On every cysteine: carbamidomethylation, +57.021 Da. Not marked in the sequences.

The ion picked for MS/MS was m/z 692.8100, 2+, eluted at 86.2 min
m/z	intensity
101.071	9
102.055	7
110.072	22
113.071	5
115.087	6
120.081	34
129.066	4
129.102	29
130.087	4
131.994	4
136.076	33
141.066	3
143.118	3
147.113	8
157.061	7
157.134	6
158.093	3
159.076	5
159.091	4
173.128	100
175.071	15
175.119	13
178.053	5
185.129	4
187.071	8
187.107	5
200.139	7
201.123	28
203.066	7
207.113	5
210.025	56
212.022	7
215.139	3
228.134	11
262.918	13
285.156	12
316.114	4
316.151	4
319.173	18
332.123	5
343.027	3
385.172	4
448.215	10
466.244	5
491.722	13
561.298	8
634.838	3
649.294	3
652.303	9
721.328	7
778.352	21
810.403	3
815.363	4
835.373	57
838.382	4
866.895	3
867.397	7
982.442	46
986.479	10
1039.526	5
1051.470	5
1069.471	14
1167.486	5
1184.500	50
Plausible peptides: {"SLN[+0.9840]SFGGCLEGSR": "confident, 99%"}
PTMs: deamidation on N3
Formula: C56H89N17O22S
Theoretical neutral mass: 1383.6089 Da
Mass error: -2.5 ppm
Intensity explained: 58%
Bond coverage: 11 of 12
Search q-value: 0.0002
From protein: Keratin, type II cytoskeletal 78 (KRT78, Q8N1N4)
Organism: Homo sapiens
Precursor neutral mass: 1383.605 Da
Residues whose order the peaks leave open: G11-S12
Explained peaks:
101.071	9	unknown
102.055	7	imm E
110.072	22	unknown
113.071	5	unknown
115.087	6	unknown
120.081	34	imm F
129.066	4	unknown
129.102	29	unknown
130.087	4	unknown
131.994	4	unknown
136.076	33	unknown
141.066	3	unknown
143.118	3	unknown
147.113	8	unknown
157.061	7	unknown
157.134	6	unknown
158.093	3	y1-NH3
159.076	5	EG-CO internal
159.091	4	unknown
173.128	100	a2
175.071	15	N[+0.9840]S-CO internal
175.119	13	y1
178.053	5	unknown
185.129	4	unknown
187.071	8	EG internal
187.107	5	unknown
200.139	7	unknown
201.123	28	b2
203.066	7	N[+0.9840]S internal
207.113	5	unknown
210.025	56	unknown
212.022	7	unknown
215.139	3	unknown
228.134	11	unknown
262.918	13	unknown
285.156	12	unknown
316.114	4	unknown
316.151	4	b3
319.173	18	y3
332.123	5	unknown
343.027	3	unknown
385.172	4	b4-H2O
448.215	10	y4
466.244	5	unknown
491.722	13	y9++
561.298	8	y5
634.838	3	unknown
649.294	3	y12++
652.303	9	unknown
721.328	7	y6
778.352	21	y7
810.403	3	unknown
815.363	4	unknown
835.373	57	y8
838.382	4	unknown
866.895	3	unknown
867.397	7	unknown
982.442	46	y9
986.479	10	unknown
1039.526	5	unknown
1051.470	5	y10-H2O
1069.471	14	y10
1167.486	5	unknown
1184.500	50	y11

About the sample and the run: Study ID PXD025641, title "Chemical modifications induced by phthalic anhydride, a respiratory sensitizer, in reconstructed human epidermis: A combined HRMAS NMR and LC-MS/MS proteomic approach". Sample: Homo sapiens. Conditions of this sample: material: reconstructed human epidermis. The peptides result from digestion with trypsin. MS used: Q Exactive HF.